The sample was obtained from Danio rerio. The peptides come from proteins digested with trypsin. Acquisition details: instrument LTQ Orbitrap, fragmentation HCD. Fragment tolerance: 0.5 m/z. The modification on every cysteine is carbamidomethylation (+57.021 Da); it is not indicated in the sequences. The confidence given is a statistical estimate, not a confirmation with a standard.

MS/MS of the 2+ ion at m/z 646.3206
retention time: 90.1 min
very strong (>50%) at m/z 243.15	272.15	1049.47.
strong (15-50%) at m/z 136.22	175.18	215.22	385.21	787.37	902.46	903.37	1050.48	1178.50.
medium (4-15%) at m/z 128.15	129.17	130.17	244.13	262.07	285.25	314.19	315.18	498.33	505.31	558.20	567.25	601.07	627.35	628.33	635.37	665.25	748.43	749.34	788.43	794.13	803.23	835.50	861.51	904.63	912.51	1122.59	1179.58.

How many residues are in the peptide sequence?
Residue count: 10.

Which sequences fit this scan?
IEFDCELIPR
Probability: 99%

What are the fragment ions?
175.18: y1
215.22: a2
243.15: b2
272.15: y2
314.19: y5++
385.21: y3
498.33: y4
505.31: b4
627.35: y5
665.25: b5
787.37: y6
788.43: y6 isotope
794.13: b6
902.46: y7
903.37: y7 isotope
1049.47: y8
1050.48: y8 isotope
1178.50: y9
1179.58: y9 isotope

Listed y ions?
y1, y2, y3, y4, y5, y6, y7, y8 and y9.

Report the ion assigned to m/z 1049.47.
It is y8 at m/z 1049.47: the last 8 residues (FDCELIPR), charge 1+.